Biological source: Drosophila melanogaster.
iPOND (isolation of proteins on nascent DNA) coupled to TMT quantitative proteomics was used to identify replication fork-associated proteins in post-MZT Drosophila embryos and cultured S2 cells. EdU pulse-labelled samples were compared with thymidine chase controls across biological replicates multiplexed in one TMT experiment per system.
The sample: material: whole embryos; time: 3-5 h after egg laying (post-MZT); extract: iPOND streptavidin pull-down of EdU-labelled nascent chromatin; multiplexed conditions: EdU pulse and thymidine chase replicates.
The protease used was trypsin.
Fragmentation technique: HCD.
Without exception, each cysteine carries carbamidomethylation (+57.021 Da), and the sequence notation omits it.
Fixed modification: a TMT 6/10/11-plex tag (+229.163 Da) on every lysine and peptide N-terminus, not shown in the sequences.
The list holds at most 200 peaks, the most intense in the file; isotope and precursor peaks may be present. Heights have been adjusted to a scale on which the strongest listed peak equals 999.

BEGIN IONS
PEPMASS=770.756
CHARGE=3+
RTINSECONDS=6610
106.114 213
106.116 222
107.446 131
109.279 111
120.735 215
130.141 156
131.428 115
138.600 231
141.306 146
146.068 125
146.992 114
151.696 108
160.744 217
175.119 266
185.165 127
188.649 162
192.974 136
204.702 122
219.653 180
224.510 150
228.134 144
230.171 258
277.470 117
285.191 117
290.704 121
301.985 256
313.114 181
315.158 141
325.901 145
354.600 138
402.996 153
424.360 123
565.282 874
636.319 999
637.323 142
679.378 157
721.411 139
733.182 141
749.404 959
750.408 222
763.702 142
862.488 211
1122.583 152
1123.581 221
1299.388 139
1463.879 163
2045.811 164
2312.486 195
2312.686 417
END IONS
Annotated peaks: 175.119 [y1 +R], 679.378 [y5], 1122.583 [y9], 565.282 [b3 +GYD], 636.319 [b4 +A], 749.404 [b5 +L], 862.488 [b6 +L], 721.411 [a5], 230.171 [tag ion], 130.141 [tag reporter], 637.323 [b4+i], 750.408 [b5+i]
Candidates, best first:
  GYDALLNLVLDNTVEYLR	90%
Modified residues: only the fixed ones; Theoretical neutral mass: 2309.2470 Da; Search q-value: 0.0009; Measured neutral mass: 2309.246 Da